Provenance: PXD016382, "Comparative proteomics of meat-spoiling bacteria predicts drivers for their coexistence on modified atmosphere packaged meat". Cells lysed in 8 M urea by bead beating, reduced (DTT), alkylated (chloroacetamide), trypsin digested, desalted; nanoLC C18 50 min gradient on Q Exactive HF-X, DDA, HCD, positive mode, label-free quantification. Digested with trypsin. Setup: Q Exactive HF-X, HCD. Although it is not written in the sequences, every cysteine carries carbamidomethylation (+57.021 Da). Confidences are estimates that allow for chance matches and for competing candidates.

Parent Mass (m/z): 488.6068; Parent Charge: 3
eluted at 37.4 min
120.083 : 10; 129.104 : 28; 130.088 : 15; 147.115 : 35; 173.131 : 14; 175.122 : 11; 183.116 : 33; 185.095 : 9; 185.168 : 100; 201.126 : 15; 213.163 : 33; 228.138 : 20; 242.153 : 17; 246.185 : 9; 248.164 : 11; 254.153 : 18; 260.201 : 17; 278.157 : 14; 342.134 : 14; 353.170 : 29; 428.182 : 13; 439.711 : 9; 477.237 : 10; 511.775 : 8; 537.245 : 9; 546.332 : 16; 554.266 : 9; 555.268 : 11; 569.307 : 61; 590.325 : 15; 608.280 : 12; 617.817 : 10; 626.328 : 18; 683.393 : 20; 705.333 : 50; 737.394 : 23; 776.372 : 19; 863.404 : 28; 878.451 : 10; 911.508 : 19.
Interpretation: LVNPEDIHSQAIK
P(correct): 99%
Other contenders: none
Modifications: none; Formula: C64H106N18O21; Mass error: +14.0 ppm; Protein match: ATP-dependent protease ATPase subunit HslU (hslU, A0AAW8RD43); Observed mass: 1462.799 Da
Matched peaks:
129.10 → y1-H2O
130.09 → y1-NH3
147.12 → y1
185.17 → a2
213.16 → b2
260.20 → y2
342.13 → internal PED
511.78 → y9-H2O++
546.33 → y5
569.31 → y10++
617.82 → y11-NH3++
626.33 → y11++
683.39 → y6
911.51 → y8